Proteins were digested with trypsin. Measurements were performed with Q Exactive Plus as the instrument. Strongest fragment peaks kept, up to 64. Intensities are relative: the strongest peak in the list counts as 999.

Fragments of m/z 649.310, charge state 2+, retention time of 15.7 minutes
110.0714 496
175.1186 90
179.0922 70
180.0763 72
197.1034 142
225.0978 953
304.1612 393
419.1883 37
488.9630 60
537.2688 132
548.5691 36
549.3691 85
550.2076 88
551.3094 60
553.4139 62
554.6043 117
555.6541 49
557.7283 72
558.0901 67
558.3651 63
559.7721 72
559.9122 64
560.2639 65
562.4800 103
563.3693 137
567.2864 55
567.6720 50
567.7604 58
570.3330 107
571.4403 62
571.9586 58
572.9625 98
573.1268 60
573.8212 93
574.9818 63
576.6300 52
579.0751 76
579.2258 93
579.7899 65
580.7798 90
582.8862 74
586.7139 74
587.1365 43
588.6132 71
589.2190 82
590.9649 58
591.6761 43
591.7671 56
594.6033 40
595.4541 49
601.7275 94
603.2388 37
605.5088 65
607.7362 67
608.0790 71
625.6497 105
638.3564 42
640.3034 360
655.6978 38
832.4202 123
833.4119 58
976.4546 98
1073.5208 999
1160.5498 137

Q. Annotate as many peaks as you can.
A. 175.12 (y1 +R); 304.16 (y2 +E); 419.19 (y3 +N[Deamidated]); 832.42 (y7); 1073.52 (y10 +PGS); 537.27 (y10(2+)); 1160.55 (y11 +S); 580.78 (y11(2+)); 225.10 (b2 +HS); 197.10 (a2); 640.30 (precursor-H2O(2+)); 110.07 (immonium H)

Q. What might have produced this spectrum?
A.
- HSPGSPSTKN[Deamidated]ER [99%]

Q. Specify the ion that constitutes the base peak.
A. For m/z 1073.5208, the assignment is y10: the last 10 residues (PGSPSTKNER), charge 1+.

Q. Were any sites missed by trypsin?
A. 1 missed, following K9.

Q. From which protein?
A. Ankyrin-2 (Ank2, Q8C8R3), residues 1838 to 1849.